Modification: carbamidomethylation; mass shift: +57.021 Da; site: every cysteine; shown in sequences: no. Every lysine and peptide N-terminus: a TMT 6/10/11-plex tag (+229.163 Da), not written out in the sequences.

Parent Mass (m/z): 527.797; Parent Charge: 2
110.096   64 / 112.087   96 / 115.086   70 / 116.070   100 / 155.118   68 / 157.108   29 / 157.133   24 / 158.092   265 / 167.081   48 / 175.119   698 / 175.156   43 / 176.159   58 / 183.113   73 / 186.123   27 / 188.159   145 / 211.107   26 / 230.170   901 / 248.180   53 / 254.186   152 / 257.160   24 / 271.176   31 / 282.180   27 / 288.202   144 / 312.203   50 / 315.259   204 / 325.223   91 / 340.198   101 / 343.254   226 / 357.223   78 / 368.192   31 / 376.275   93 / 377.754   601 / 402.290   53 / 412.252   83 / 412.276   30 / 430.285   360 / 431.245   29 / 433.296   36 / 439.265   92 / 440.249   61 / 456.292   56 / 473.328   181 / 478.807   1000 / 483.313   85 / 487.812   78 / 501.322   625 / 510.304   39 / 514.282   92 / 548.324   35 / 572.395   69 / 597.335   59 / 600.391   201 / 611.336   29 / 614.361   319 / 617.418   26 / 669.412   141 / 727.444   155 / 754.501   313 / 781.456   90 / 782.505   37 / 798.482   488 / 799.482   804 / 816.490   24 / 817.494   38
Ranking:
1) LSAVS(ph)LR - very strong
Chemical formula: C40[13C]4H81N11[15N]O15P | Explained intensity: 56% | Cleavages seen: 6 of 6 | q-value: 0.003 | Protein: Sorting nexin-17 (SNX17, Q15036) | Organism: Homo sapiens | Neutral mass: 1053.579 Da | Residues the ladder does not order: none
Peak assignments: R-NH3 immonium 112.087; y1-H2O 157.108; y1-NH3 158.092; y1 175.119; tag ion 230.170; y2-NH3 271.176; y2 288.202; a1 315.259; b1 343.254; y3-H3PO4 357.223; a2 402.290; b2-H2O 412.276; b2 430.285; y4-H3PO4 456.292; a3 473.328; prec-H3PO4²⁺ 478.807; b3-H2O 483.313; b3 501.322; a4 572.395; b4 600.391; y6-H3PO4 614.361; b5-H3PO4 669.412

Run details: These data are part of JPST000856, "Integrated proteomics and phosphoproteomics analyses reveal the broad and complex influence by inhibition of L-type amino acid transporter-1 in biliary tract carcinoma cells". The sample under study is from Homo sapiens. Conditions of this sample: strain: KKU-213; material: biliary tract cancer cells; extract: IMAC phosphopeptide enrichment. Protease used: trypsin. Instrument: Q Exactive.